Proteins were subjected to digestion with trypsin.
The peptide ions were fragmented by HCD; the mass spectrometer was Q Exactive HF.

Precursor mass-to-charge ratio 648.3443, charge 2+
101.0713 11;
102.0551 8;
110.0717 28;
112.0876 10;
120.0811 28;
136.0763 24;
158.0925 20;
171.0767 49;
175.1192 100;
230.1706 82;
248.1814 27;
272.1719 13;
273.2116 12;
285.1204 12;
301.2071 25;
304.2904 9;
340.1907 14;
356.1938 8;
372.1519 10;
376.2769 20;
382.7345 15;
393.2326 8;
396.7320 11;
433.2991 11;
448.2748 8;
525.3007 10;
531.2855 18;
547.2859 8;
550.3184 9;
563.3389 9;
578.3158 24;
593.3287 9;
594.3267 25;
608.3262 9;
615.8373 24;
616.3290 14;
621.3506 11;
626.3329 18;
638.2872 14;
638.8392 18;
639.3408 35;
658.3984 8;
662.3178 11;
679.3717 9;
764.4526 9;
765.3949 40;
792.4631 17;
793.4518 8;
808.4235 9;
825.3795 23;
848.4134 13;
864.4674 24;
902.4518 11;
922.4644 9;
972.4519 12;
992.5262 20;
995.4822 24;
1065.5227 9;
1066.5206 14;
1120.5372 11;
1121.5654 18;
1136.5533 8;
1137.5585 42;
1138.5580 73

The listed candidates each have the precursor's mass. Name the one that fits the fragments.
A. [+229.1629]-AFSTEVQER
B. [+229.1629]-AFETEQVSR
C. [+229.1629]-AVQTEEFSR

[+229.1629]-AFSTEVQER, listed as A.

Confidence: 0.99
Ions assigned: 175.1192 (y1 +R) | 531.2855 (y4 +VQE) | 848.4134 (y7 +STE) | 995.4822 (y8 +F) | 301.2071 (b1 +[+229.1629]-A) | 448.2748 (b2 +F) | 765.3949 (b5 +STE) | 864.4674 (b6 +V) | 992.5262 (b7 +Q) | 1121.5654 (b8 +E) | 158.0925 (y1-NH3) | 273.2116 (a1) | 639.3408 (parent-H2O++) | 101.0713 (imm(Q)) | 102.0551 (imm(E)) | 112.0876 (imm(R-NH3)) | 120.0811 (imm(F)) | 230.1706 (tag ion)